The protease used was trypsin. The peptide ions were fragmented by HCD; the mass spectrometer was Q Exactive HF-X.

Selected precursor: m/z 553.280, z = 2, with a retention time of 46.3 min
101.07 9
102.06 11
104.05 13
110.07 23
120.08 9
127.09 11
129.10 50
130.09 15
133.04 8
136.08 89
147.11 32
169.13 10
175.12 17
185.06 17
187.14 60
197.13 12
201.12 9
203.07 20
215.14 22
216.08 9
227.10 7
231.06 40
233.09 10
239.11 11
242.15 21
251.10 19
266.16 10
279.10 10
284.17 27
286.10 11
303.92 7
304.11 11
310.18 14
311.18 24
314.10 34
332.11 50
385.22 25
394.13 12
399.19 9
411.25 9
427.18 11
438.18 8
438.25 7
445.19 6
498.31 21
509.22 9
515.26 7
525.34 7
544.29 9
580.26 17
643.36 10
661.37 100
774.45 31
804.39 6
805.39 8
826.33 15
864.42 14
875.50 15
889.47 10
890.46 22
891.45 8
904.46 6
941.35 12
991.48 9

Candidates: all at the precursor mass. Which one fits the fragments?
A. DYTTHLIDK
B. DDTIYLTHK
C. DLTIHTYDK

The peptide is DDTIYLTHK (B). Matches (b and y ions) = 2 for A, 11 for B and 1 for C.

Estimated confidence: 0.99
Marked peaks: 110.07: H immonium; 129.10: y1-H2O; 130.09: y1-NH3; 136.08: Y immonium; 147.11: y1; 187.14: int. TI-CO; 197.13: int. TI-H2O; 203.07: a2; 215.14: int. TI; 231.06: b2; 239.11: int. TH; 266.16: y2-H2O; 284.17: y2; 304.11: a3; 314.10: b3-H2O; 332.11: b3; 385.22: y3; 427.18: b4-H2O; 438.25: y7++; 445.19: b4; 498.31: y4; 515.26: int. YLTH; 643.36: y5-H2O; 661.37: y5; 774.45: y6; 875.50: y7
Probably co-isolated: YDDMAAC[+57.0215]MK (2+, m/z 552.71): 279.10: b2; 394.13: b3; 438.18: y3; 580.26: y5; 826.33: y7; 941.35: y8